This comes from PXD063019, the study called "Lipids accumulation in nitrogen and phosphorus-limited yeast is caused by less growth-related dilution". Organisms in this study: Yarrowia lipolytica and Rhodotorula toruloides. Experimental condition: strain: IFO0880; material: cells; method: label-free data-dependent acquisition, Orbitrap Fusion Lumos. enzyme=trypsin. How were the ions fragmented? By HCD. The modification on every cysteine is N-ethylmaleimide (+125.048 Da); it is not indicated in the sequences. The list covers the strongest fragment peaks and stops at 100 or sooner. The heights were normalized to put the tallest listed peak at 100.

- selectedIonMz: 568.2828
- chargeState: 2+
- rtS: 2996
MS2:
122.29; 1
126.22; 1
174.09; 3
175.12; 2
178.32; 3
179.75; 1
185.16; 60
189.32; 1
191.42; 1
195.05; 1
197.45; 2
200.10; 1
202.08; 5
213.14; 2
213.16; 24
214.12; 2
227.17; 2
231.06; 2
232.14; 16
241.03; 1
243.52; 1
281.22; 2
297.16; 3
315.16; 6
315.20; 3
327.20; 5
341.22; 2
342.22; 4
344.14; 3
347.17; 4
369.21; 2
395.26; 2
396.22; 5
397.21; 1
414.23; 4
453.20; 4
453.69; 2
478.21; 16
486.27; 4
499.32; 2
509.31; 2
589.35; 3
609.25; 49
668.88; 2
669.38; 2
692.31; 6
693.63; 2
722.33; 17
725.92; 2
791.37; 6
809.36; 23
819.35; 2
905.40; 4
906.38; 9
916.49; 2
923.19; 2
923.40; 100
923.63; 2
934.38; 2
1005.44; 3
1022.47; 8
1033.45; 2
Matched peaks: 175.12 y(1) +R, 232.14 y(2) +G, 347.17 y(3) +N(deam), 478.21 y(4) +M, 609.25 y(5) +M, 722.33 y(6) +L, 809.36 y(7) +S, 923.40 y(8) +N, 1022.47 y(9) +V, 213.16 b(2) +LV, 327.20 b(3) +N, 414.23 b(4) +S, 905.40 y(8)-H2O, 906.38 y(8)-NH3, 453.20 y(8)-H2O++, 453.69 y(8)-NH3++, 1005.44 y(9)-NH3, 396.22 b(4)-H2O, 397.21 b(4)-NH3, 509.31 b(5)-H2O, 185.16 a(2), 174.09 NS-CO internal, 202.08 NS internal, 214.12 VN internal, 297.16 NSL-H2O internal, 315.16 NSL internal
Sequence: LVNSLMMN(deam)GR
Confidence: 0.99
Modifications: deamidation on N8
Theoretical neutral mass: 1134.5526 Da
Stretches of unproven order: none